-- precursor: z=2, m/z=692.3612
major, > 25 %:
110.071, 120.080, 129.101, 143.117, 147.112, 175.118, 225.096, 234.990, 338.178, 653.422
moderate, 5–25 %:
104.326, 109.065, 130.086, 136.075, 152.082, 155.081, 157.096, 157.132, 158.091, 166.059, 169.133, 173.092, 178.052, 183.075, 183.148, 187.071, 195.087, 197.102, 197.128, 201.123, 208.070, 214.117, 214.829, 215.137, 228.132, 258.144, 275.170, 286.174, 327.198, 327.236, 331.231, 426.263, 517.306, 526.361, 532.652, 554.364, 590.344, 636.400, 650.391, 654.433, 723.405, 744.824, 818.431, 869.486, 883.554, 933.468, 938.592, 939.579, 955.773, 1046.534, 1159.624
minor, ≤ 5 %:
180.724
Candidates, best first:
- SHLLDSVDAASLR | 99%
Mods: none; Chemical formula: C58H98N18O21; Theoretical neutral mass: 1382.7154 Da; Precursor mass error: -5.4 ppm; Cleavages seen: 5 of 12; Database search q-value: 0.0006; Observed mass: 1382.708 Da; Order not shown by the fragments: S1-H2, L4-D5, S6-D8, A9-L12
Ion assignments: imm H at 110.071, y1-NH3 at 158.091, y1 at 175.118, a2 at 197.102, b2 at 225.096, b3 at 338.178, y5 at 517.306, y8 at 818.431, y10 at 1046.534, y11 at 1159.624

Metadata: The analysed material came from Streptomyces coelicolor A3(2). Recorded for this sample: strain: A3(2); material: 70S ribosome fraction; genotype: wblC deletion mutant; treatment: tetracycline; dose: 0.25 µg/ml; time: 2 h. Digestion of the proteins employed trypsin. Instrument: Q Exactive (fragmentation by HCD).